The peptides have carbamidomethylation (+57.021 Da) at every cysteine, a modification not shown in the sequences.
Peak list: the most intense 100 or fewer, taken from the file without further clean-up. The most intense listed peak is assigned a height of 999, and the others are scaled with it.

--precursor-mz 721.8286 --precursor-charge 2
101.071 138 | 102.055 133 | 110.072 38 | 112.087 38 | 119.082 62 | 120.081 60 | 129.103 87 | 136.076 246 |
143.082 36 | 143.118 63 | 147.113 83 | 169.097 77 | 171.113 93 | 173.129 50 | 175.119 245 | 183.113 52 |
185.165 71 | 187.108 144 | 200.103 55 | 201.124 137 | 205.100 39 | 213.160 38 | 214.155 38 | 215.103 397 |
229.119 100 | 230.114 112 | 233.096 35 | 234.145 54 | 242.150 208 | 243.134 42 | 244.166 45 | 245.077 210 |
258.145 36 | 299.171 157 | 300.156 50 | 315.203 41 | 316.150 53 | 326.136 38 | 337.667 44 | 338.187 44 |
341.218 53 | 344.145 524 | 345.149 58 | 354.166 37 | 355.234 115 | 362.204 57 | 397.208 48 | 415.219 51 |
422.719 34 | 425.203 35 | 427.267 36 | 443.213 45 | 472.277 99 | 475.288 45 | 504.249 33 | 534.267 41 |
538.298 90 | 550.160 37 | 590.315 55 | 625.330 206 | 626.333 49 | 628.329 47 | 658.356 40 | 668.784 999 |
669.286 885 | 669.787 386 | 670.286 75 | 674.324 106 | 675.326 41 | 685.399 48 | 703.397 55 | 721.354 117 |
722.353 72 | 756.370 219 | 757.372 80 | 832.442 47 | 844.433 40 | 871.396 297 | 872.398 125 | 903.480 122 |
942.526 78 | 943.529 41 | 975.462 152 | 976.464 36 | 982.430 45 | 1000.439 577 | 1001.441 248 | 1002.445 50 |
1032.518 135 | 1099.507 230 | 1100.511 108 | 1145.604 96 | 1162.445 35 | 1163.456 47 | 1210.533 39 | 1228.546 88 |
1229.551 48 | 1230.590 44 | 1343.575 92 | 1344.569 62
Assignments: 175.119: y1 +R, 538.298: y4 +SLY, 625.330: y5 +S, 756.370: y6 +M, 871.396: y7 +D, 1000.439: y8 +E, 1099.507: y9 +V, 1228.546: y10 +E, 1343.575: y11 +D, 215.103: b2 +VD, 344.145: b3 +E, 443.213: b4 +V, 982.430: y8-H2O, 1210.533: y10-H2O, 326.136: b3-H2O, 425.203: b4-H2O, 187.108: a2, 316.150: a3, 415.219: a4, 102.055: immonium E, 112.087: immonium R-NH3, 136.076: immonium Y, 345.149: b3+i, 626.333: y5+i, 757.372: y6+i, 872.398: y7+i, 1001.441: y8+i, 1002.445: y8+2i, 1100.511: y9+i, 1229.551: y10+i, 1344.569: y11+i
Proposed sequence: VDEVEDMSSLYR (99%)
Elemental formula: C60H95N15O24S; Monoisotopic mass: 1441.6395 Da; Error: +2.2 ppm; Source protein: Tauropine dehydrogenase-like isoform X2 (LOC116298751, A0A6P8ID20); Measured neutral mass: 1441.643 Da; Order taken from the database: S9-Y11

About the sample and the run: The sample was prepared from Actinia fragacea. Experimental condition: extract: SDT buffer protein extract, trypsin digest. Digest: trypsin. Recorded with HCD fragmentation (instrument: Q Exactive HF).